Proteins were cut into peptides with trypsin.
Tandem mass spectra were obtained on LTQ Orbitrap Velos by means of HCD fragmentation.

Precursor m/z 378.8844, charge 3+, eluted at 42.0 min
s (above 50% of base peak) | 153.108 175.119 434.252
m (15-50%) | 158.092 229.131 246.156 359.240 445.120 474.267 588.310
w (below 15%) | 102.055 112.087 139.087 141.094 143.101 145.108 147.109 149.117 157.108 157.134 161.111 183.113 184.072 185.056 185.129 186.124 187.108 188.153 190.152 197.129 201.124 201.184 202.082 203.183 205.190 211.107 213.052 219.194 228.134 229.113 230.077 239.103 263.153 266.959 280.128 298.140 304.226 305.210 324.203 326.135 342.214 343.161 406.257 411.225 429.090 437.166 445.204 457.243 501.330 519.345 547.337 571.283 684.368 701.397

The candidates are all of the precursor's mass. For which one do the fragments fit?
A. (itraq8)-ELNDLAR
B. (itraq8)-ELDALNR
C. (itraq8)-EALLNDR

Option A: (itraq8)-ELNDLAR. Match counts for b and y ions: 8 for A, 5 for B and 3 for C.

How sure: 0.99
Assigned peaks: 102.055 [imm E] | 112.087 [imm R-NH3] | 157.108 [y1-H2O] | 157.134 [int. LA-CO] | 158.092 [y1-NH3] | 175.119 [y1] | 185.129 [int. LA] | 202.082 [int. ND-CO] | 228.134 [int. LN] | 229.131 [y2-NH3] | 230.077 [int. ND] | 246.156 [y2] | 305.210 [cleaved tag] | 342.214 [y3-NH3] | 343.161 [int. LND] | 359.240 [y3] | 406.257 [a1] | 434.252 [b1] | 457.243 [y4-NH3] | 474.267 [y4] | 519.345 [a2] | 547.337 [b2] | 571.283 [y5-NH3] | 588.310 [y5] | 684.368 [y6-NH3] | 701.397 [y6]